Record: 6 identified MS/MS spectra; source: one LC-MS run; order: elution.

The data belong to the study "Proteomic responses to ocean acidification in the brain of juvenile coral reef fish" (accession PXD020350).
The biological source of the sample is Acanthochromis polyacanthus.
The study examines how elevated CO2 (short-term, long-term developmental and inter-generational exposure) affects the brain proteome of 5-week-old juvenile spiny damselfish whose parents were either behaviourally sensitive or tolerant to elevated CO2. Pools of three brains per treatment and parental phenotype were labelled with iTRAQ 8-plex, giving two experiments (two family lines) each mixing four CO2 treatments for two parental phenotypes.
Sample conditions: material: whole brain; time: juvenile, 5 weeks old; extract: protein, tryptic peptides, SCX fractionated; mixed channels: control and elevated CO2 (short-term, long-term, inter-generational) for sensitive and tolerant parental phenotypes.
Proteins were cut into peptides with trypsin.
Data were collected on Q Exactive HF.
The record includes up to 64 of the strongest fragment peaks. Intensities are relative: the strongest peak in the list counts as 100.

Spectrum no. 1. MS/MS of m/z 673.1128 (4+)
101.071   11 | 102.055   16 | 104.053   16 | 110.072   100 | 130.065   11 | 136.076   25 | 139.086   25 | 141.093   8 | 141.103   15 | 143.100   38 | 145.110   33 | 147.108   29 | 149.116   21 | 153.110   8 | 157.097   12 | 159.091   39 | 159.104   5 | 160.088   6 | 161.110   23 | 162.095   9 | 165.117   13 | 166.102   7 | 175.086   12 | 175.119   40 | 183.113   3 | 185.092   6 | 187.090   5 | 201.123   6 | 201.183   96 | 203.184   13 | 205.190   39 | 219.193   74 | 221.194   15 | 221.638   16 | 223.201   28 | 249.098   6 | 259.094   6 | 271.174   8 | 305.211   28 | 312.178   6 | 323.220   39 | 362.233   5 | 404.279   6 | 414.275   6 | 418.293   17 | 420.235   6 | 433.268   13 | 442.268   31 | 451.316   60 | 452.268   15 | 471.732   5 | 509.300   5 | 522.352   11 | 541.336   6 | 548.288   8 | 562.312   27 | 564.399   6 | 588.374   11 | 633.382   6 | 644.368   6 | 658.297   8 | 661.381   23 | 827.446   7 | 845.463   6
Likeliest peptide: (itraq8)-QEVPSWLESLAYEHQHK(itraq8) - 90%
Matched peaks:
101.071   11 imm Q | 102.055   16 imm E | 104.053   16 unknown | 110.072   100 imm H | 130.065   11 unknown | 136.076   25 imm Y | 139.086   25 unknown | 141.093   8 unknown | 141.103   15 unknown | 143.100   38 unknown | 145.110   33 unknown | 147.108   29 unknown | 149.116   21 unknown | 153.110   8 unknown | 157.097   12 unknown | 159.091   39 imm W | 159.104   5 unknown | 160.088   6 unknown | 161.110   23 unknown | 162.095   9 unknown | 165.117   13 unknown | 166.102   7 unknown | 175.086   12 unknown | 175.119   40 unknown | 183.113   3 unknown | 185.092   6 unknown | 187.090   5 unknown | 201.123   6 unknown | 201.183   96 unknown | 203.184   13 unknown | 205.190   39 unknown | 219.193   74 unknown | 221.194   15 unknown | 221.638   16 unknown | 223.201   28 unknown | 249.098   6 unknown | 259.094   6 unknown | 271.174   8 unknown | 305.211   28 whole tag | 312.178   6 unknown | 323.220   39 unknown | 362.233   5 unknown | 404.279   6 unknown | 414.275   6 unknown | 418.293   17 unknown | 420.235   6 unknown | 433.268   13 b_1 | 442.268   31 unknown | 451.316   60 y_1 | 452.268   15 unknown | 471.732   5 unknown | 509.300   5 unknown | 522.352   11 unknown | 541.336   6 unknown | 548.288   8 unknown | 562.312   27 b_2 | 564.399   6 unknown | 588.374   11 y_2 | 633.382   6 a_3 | 644.368   6 unknown | 658.297   8 unknown | 661.381   23 b_3 | 827.446   7 b_5-18 | 845.463   6 b_5

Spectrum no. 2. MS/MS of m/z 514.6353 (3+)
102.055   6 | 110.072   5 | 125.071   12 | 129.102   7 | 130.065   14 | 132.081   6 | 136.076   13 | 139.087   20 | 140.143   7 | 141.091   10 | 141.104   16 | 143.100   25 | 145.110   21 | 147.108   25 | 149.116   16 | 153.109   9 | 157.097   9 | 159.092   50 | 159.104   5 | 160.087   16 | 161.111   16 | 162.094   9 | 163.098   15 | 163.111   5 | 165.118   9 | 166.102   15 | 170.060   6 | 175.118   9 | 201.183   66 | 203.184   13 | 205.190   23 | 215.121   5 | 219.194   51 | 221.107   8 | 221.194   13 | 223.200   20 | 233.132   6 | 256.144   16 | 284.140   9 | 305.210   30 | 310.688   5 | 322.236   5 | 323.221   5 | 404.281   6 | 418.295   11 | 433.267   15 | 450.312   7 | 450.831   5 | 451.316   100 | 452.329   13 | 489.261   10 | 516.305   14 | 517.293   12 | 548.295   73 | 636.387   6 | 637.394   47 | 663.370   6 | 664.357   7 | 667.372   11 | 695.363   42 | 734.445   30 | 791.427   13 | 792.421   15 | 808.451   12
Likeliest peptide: (itraq8)-QDFLPWK(itraq8) - 99%
Matched peaks:
102.055   6 unknown | 110.072   5 unknown | 125.071   12 unknown | 129.102   7 unknown | 130.065   14 unknown | 132.081   6 unknown | 136.076   13 unknown | 139.087   20 unknown | 140.143   7 unknown | 141.091   10 unknown | 141.104   16 unknown | 143.100   25 unknown | 145.110   21 unknown | 147.108   25 unknown | 149.116   16 unknown | 153.109   9 unknown | 157.097   9 unknown | 159.092   50 imm W | 159.104   5 unknown | 160.087   16 unknown | 161.111   16 unknown | 162.094   9 unknown | 163.098   15 unknown | 163.111   5 unknown | 165.118   9 unknown | 166.102   15 unknown | 170.060   6 unknown | 175.118   9 unknown | 201.183   66 unknown | 203.184   13 unknown | 205.190   23 unknown | 215.121   5 unknown | 219.194   51 unknown | 221.107   8 unknown | 221.194   13 unknown | 223.200   20 unknown | 233.132   6 unknown | 256.144   16 unknown | 284.140   9 unknown | 305.210   30 whole tag | 310.688   5 y_2-17(2+) | 322.236   5 unknown | 323.221   5 unknown | 404.281   6 unknown | 418.295   11 unknown | 433.267   15 b_1 | 450.312   7 unknown | 450.831   5 unknown | 451.316   100 y_1 | 452.329   13 unknown | 489.261   10 unknown | 516.305   14 unknown | 517.293   12 unknown | 548.295   73 b_2 | 636.387   6 unknown | 637.394   47 y_2 | 663.370   6 unknown | 664.357   7 unknown | 667.372   11 a_3 | 695.363   42 b_3 | 734.445   30 y_3 | 791.427   13 b_4-17 | 792.421   15 unknown | 808.451   12 b_4

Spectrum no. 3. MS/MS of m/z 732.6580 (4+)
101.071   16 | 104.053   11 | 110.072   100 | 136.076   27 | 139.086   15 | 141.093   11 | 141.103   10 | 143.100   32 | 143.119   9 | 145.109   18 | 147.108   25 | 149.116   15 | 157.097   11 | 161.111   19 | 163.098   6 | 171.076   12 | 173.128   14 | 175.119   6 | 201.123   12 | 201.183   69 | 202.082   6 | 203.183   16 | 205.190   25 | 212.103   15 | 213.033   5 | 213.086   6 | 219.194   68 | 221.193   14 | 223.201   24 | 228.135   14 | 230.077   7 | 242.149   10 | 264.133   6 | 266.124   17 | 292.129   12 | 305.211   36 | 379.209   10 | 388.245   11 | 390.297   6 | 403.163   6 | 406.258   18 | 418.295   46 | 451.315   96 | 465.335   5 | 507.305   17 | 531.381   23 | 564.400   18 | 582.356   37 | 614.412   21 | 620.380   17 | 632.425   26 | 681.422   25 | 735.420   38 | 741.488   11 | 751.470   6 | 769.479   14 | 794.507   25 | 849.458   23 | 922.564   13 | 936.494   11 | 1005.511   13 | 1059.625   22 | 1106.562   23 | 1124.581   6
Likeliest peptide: (itraq8)-TTLDNSSTVQYAGLIHQLVMK(itraq8) - 99%
Matched peaks:
101.071   16 imm Q | 104.053   11 imm M | 110.072   100 imm H | 136.076   27 imm Y | 139.086   15 unknown | 141.093   11 unknown | 141.103   10 unknown | 143.100   32 unknown | 143.119   9 unknown | 145.109   18 unknown | 147.108   25 unknown | 149.116   15 unknown | 157.097   11 unknown | 161.111   19 unknown | 163.098   6 unknown | 171.076   12 unknown | 173.128   14 unknown | 175.119   6 unknown | 201.123   12 unknown | 201.183   69 unknown | 202.082   6 unknown | 203.183   16 unknown | 205.190   25 unknown | 212.103   15 unknown | 213.033   5 unknown | 213.086   6 unknown | 219.194   68 unknown | 221.193   14 unknown | 223.201   24 unknown | 228.135   14 unknown | 230.077   7 unknown | 242.149   10 int. AGL | 264.133   6 unknown | 266.124   17 unknown | 292.129   12 int. YAG | 305.211   36 whole tag | 379.209   10 int. IHQ | 388.245   11 unknown | 390.297   6 unknown | 403.163   6 unknown | 406.258   18 b_1 | 418.295   46 unknown | 451.315   96 y_1 | 465.335   5 unknown | 507.305   17 b_2 | 531.381   23 unknown | 564.400   18 unknown | 582.356   37 y_2 | 614.412   21 unknown | 620.380   17 unknown | 632.425   26 unknown | 681.422   25 y_3 | 735.420   38 b_4 | 741.488   11 unknown | 751.470   6 unknown | 769.479   14 unknown | 794.507   25 y_4 | 849.458   23 b_5 | 922.564   13 y_5 | 936.494   11 b_6 | 1005.511   13 b_7-18 | 1059.625   22 y_6 | 1106.562   23 b_8-18 | 1124.581   6 unknown

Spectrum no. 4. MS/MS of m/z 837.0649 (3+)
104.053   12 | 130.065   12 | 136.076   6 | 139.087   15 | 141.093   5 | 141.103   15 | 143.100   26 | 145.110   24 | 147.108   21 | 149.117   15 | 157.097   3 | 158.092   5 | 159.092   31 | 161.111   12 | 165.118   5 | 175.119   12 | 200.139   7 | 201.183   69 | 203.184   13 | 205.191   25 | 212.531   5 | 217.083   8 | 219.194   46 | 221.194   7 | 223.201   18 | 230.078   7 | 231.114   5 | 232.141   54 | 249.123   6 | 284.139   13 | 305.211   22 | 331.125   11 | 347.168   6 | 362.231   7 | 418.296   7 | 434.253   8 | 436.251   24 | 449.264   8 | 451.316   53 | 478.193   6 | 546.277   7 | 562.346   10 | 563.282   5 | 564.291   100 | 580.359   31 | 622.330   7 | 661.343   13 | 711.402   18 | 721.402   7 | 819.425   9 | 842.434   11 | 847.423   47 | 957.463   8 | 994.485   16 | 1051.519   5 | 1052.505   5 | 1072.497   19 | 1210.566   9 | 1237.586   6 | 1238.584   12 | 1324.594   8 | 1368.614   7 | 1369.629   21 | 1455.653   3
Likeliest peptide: (itraq8)-GSDPWFTDNIDDMMEK(itraq8) - 99%
Matched peaks:
104.053   12 imm M | 130.065   12 unknown | 136.076   6 unknown | 139.087   15 unknown | 141.093   5 unknown | 141.103   15 unknown | 143.100   26 unknown | 145.110   24 unknown | 147.108   21 unknown | 149.117   15 unknown | 157.097   3 unknown | 158.092   5 unknown | 159.092   31 imm W | 161.111   12 unknown | 165.118   5 unknown | 175.119   12 unknown | 200.139   7 unknown | 201.183   69 unknown | 203.184   13 unknown | 205.191   25 unknown | 212.531   5 unknown | 217.083   8 unknown | 219.194   46 unknown | 221.194   7 unknown | 223.201   18 unknown | 230.078   7 unknown | 231.114   5 unknown | 232.141   54 unknown | 249.123   6 unknown | 284.139   13 unknown | 305.211   22 whole tag | 331.125   11 int. TDN | 347.168   6 unknown | 362.231   7 b_1 | 418.296   7 unknown | 434.253   8 unknown | 436.251   24 unknown | 449.264   8 b_2 | 451.316   53 y_1 | 478.193   6 int. FTDN | 546.277   7 b_3-18 | 562.346   10 y_2-18 | 563.282   5 unknown | 564.291   100 b_3 | 580.359   31 y_2 | 622.330   7 unknown | 661.343   13 b_4 | 711.402   18 y_3 | 721.402   7 unknown | 819.425   9 a_5 | 842.434   11 y_4 | 847.423   47 b_5 | 957.463   8 y_5 | 994.485   16 b_6 | 1051.519   5 unknown | 1052.505   5 unknown | 1072.497   19 y_6 | 1210.566   9 b_8 | 1237.586   6 unknown | 1238.584   12 unknown | 1324.594   8 b_9 | 1368.614   7 unknown | 1369.629   21 unknown | 1455.653   3 unknown

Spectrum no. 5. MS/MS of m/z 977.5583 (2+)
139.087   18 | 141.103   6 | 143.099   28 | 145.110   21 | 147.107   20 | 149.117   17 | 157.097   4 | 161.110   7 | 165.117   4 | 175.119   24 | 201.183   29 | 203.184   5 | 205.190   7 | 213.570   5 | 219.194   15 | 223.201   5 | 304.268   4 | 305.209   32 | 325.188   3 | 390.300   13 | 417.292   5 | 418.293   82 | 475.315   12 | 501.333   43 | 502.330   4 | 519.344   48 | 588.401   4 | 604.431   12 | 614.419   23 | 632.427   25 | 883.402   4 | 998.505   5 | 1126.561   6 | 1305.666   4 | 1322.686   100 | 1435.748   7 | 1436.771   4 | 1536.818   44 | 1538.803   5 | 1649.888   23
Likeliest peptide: (itraq8)-ITIPVQSFSNLQFR - 90%
Matched peaks:
139.087   18 unknown | 141.103   6 unknown | 143.099   28 unknown | 145.110   21 unknown | 147.107   20 unknown | 149.117   17 unknown | 157.097   4 unknown | 161.110   7 unknown | 165.117   4 unknown | 175.119   24 y_1 | 201.183   29 unknown | 203.184   5 unknown | 205.190   7 unknown | 213.570   5 unknown | 219.194   15 unknown | 223.201   5 unknown | 304.268   4 unknown | 305.209   32 whole tag | 325.188   3 int. PVQ | 390.300   13 a_1 | 417.292   5 unknown | 418.293   82 b_1 | 475.315   12 unknown | 501.333   43 b_2-18 | 502.330   4 unknown | 519.344   48 b_2 | 588.401   4 unknown | 604.431   12 a_3 | 614.419   23 b_3-18 | 632.427   25 b_3 | 883.402   4 unknown | 998.505   5 y_8 | 1126.561   6 y_9 | 1305.666   4 y_11-17 | 1322.686   100 y_11 | 1435.748   7 unknown | 1436.771   4 unknown | 1536.818   44 y_13 | 1538.803   5 unknown | 1649.888   23 unknown

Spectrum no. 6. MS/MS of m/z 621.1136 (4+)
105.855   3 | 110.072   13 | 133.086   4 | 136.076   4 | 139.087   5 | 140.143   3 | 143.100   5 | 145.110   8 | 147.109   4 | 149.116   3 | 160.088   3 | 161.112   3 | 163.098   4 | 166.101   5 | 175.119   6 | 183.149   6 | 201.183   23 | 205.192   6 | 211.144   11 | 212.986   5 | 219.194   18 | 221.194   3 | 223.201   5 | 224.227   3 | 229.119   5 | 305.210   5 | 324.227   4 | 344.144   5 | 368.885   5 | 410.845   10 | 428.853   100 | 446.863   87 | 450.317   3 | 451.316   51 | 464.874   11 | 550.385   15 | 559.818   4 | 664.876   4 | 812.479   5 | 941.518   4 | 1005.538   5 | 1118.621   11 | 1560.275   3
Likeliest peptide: (itraq8)-RPDFANLPLIVEDFVK(itraq8) - 90%
Matched peaks:
105.855   3 unknown | 110.072   13 unknown | 133.086   4 unknown | 136.076   4 unknown | 139.087   5 unknown | 140.143   3 unknown | 143.100   5 unknown | 145.110   8 unknown | 147.109   4 unknown | 149.116   3 unknown | 160.088   3 unknown | 161.112   3 unknown | 163.098   4 unknown | 166.101   5 unknown | 175.119   6 unknown | 183.149   6 unknown | 201.183   23 unknown | 205.192   6 unknown | 211.144   11 unknown | 212.986   5 unknown | 219.194   18 unknown | 221.194   3 unknown | 223.201   5 unknown | 224.227   3 unknown | 229.119   5 unknown | 305.210   5 whole tag | 324.227   4 int. LPL | 344.144   5 int. VED | 368.885   5 unknown | 410.845   10 unknown | 428.853   100 unknown | 446.863   87 unknown | 450.317   3 unknown | 451.316   51 y_1 | 464.874   11 unknown | 550.385   15 y_2 | 559.818   4 b_7(2+) | 664.876   4 b_9(2+) | 812.479   5 y_4 | 941.518   4 y_5 | 1005.538   5 b_6 | 1118.621   11 b_7 | 1560.275   3 unknown